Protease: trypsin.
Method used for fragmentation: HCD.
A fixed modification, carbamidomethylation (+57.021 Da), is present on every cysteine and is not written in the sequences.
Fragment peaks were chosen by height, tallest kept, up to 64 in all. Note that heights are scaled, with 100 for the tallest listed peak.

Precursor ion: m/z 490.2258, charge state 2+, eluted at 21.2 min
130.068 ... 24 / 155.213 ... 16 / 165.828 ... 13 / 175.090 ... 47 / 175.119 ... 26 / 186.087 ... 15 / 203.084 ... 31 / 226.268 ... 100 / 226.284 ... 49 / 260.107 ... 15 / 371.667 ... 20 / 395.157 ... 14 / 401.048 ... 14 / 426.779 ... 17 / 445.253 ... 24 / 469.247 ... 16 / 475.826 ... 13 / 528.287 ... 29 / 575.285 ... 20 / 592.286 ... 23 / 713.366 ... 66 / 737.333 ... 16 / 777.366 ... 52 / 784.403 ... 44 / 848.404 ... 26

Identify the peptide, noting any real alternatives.
MAGQM[Oxidation]GNVR (very high)

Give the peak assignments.
713.366  y7-CH4SO
777.366  y7
175.090  a2
784.403  y8-CH4SO
203.084  b2
528.287  y5-CH4SO
848.404  y8
175.119  y1
445.253  y4
592.286  y5
260.107  b3

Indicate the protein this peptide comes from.
Large ribosomal subunit protein uL3c (CHLRE_48g761197v5, A8JE35, Chlamydomonas reinhardtii), residues 207 to 215 (not unique: other genes encoding it, 1).

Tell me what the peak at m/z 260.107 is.
The ion observed at m/z 260.107 is b3. It represents the first 3 residues (MAG), charge 1+.

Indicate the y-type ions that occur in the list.
y1, y4, y5, y7 and y8.

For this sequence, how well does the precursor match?
The m/z should be 490.2260 in theory, so the error is -0.5 ppm.